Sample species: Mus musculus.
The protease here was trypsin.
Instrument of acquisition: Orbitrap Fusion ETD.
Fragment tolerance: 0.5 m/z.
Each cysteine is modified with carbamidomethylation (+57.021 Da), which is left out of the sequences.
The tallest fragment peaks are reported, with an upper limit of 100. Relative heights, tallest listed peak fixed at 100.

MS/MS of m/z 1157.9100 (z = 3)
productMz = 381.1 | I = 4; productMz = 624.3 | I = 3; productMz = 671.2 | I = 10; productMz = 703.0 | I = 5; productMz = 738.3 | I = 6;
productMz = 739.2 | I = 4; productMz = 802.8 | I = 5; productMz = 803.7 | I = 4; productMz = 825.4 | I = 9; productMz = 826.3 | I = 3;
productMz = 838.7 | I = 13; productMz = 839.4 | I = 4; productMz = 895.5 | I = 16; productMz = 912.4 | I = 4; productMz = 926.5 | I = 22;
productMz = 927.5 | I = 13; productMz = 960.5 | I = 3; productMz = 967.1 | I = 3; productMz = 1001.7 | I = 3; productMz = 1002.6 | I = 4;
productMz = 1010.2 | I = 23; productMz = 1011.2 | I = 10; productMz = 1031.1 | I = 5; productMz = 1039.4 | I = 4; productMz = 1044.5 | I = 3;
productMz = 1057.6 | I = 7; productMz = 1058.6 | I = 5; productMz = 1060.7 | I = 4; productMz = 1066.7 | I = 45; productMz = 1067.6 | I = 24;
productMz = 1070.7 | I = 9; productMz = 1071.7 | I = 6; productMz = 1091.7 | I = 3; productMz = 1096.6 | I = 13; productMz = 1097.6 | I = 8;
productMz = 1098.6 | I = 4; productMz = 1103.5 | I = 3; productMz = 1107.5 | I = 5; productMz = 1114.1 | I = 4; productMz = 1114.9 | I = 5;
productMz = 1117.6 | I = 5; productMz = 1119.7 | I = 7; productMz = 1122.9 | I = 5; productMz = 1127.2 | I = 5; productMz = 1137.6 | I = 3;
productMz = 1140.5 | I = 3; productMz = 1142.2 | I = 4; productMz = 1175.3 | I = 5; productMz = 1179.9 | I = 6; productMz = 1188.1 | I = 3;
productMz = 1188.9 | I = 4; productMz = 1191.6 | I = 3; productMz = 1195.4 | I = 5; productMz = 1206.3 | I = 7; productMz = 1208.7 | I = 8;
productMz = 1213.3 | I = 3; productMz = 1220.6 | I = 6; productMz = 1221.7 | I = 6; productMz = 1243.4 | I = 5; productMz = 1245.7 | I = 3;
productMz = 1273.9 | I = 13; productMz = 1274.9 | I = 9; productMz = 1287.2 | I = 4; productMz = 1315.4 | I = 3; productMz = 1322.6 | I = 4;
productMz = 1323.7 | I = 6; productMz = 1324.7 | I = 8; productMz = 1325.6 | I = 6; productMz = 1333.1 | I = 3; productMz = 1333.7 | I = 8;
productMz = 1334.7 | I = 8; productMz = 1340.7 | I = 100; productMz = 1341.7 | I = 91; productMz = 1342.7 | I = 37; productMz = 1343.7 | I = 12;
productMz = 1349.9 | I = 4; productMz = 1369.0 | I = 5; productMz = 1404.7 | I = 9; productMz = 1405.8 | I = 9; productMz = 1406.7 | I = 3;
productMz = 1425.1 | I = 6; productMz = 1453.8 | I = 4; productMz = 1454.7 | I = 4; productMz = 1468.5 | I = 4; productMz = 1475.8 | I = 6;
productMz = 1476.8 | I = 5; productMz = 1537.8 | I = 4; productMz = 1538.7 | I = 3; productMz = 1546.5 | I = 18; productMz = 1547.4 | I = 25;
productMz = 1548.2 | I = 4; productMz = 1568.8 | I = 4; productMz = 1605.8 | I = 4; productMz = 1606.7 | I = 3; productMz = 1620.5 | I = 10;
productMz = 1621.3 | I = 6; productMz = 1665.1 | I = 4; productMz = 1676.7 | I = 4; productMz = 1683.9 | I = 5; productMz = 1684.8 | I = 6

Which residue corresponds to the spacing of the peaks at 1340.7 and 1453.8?
The step is 113.1; leucine or isoleucine (L/I) has residue mass 113.1 and matches it.

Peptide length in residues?
A total of 33 residues.

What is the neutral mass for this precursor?
The m/z less the proton mass (1.00728), all multiplied by 3, is 3470.708 Da.

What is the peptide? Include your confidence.
DVESDSAKQFLLAAEAIDDIPFGITSNSGVFSK - 0.99

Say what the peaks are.
y3	381.1
y6	624.3
y7	738.3
y8	825.4
y9	926.5
y11	1096.6
y13	1340.7
y13²⁺	671.2
y14	1453.8
y15	1568.8
y16	1683.9
b9	960.5
b10	1107.5
b11	1220.6
b12	1333.7
b13	1404.7
b14	1475.8
b16²⁺	838.7
b19²⁺	1010.2
b20²⁺	1066.7
b24²⁺	1273.9
b30²⁺	1546.5
y13-H2O	1322.6
y13-NH3	1323.7
y7 isotope	739.2
y8 isotope	826.3
y9 isotope	927.5
y11 isotope	1097.6
b11 isotope	1221.7
b12 isotope	1334.7
y13 isotope	1341.7
b13 isotope	1405.8
b14 isotope	1476.8
y16 isotope	1684.8

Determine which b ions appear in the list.
b9, b10, b11, b12, b13, b14, b16, b19, b20, b24 and b30.

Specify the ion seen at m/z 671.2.
m/z 671.2 = y13²⁺; the last 13 residues (PFGITSNSGVFSK), charge 2+.

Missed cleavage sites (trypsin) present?
Missed cleavage count: 1; located after K8.

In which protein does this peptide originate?
Protein disulfide-isomerase (P4hb, P09103), residues 165 to 197.